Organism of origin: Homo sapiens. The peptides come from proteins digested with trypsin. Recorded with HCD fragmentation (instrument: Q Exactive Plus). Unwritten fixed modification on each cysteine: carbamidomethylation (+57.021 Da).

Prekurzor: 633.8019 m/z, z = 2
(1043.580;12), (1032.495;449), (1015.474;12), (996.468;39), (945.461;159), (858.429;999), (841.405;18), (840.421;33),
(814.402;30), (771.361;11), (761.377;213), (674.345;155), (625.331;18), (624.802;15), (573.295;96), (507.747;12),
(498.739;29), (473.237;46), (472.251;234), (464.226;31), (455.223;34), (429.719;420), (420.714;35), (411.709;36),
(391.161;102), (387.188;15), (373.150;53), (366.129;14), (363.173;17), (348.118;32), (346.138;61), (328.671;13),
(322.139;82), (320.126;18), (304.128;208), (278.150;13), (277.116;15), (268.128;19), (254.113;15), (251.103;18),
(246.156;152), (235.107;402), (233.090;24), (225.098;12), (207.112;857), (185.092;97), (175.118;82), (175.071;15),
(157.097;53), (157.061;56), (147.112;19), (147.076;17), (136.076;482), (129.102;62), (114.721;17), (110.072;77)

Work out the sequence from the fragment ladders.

The precursor ion (m/z 633.8019, charge 2+) has a neutral mass of 1265.589 Da.

The y series goes from the C-terminus, and its starting value is water plus a proton (19.018):
y1 175.118: +156.100 = R
y2 246.156: +71.038 = A
y4 472.251: +226.095 = perhaps E + P (order unknown)
y5 573.295: +101.044 = T
y6 674.345: +101.050 = T
y7 761.377: +87.032 = S
y8 858.429: +97.052 = P
y9 945.461: +87.032 = S
y10 1032.495: +87.034 = S
Subtracting the last y ion from MH+: 234.10 = perhaps A + Y, or F + S, or H + P (order unknown)

b series, read from the N-terminus, starting from a proton (1.007):
b2 235.107: +234.100 = perhaps A + Y, or F + S, or H + P (order unknown)
b3 322.139: +87.032 = S

Sequence with mass gaps: [234.100]SSPSTT[226.095]AR.

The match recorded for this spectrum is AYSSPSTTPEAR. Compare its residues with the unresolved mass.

234.100 Da is AY, whose residues add up to 234.100.
226.095 Da is PE, whose residues add up to 226.095.
Calculated mass 1265.589 Da; observed 1265.589 Da.

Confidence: 0.99
Identified fragments:
136.076 → imm Y
147.076 → int(SS-CO)
157.061 → int(SS-H2O)
157.097 → int(SP-CO)
175.071 → int(SS)
175.118 → y_1
185.092 → int(SP)
207.112 → a_2
233.090 → int(YS-H2O)
235.107 → b_2
246.156 → y_2
251.103 → int(YS)
304.128 → b_3-H2O
322.139 → b_3
328.671 → y_6-H2O^2
387.188 → int(PSTT)
391.161 → b_4-H2O
420.714 → y_8-H2O^2
429.719 → y_8^2
455.223 → y_4-NH3
464.226 → y_9-H2O^2
472.251 → y_4
473.237 → y_9^2
507.747 → y_10-H2O^2
573.295 → y_5
674.345 → y_6
761.377 → y_7
840.421 → y_8-H2O
841.405 → y_8-NH3
858.429 → y_8
945.461 → y_9
1015.474 → y_10-NH3
1032.495 → y_10